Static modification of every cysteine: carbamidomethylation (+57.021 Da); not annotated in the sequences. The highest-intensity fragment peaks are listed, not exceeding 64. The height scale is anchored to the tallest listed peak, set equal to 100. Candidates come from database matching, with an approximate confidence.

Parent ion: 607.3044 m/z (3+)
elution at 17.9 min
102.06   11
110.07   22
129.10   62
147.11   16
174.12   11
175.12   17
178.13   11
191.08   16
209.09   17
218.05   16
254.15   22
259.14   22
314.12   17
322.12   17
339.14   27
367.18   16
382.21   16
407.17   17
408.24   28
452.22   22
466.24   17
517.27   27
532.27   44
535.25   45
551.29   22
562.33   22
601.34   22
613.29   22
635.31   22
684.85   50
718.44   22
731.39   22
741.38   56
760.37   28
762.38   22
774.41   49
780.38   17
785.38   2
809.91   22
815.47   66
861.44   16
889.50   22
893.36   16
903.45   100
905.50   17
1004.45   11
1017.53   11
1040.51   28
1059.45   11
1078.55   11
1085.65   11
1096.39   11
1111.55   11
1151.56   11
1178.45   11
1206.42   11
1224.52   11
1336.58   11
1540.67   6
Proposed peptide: NSHLVGTAHEELQQTR
Chance of being right: 0.99
Theoretical neutral mass: 1818.8973 Da; Share of listed intensity explained: 38%; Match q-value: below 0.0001; Protein: Lamin-A-like (LOC109094578, A0A8C1KQR6); Position in protein: 277-292; Taxon: Cyprinus carpio; Measured neutral mass: 1818.891 Da
Identified fragments:
903.45	y7
741.38	y13 2+
684.85	y12 2+
774.41	y6
1040.51	y8
339.14	b3
110.07	Imm-H
259.14	y2-NH3
551.29	b5
635.31	y11 2+
452.22	b4
762.38	b8-H2O
809.91	y14 2+
175.12	y1
322.12	b3-NH3
1111.55	y9

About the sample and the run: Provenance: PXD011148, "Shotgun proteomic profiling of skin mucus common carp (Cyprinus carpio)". The sample derives from Cyprinus carpio. Conditions of this sample: material: skin mucus; treatment: Ichthyophthirius multifiliis exposure by cohabitation; time: 1 day post-exposure; group: exposed 1 day. Protease used: trypsin. Data were collected on TripleTOF 5600.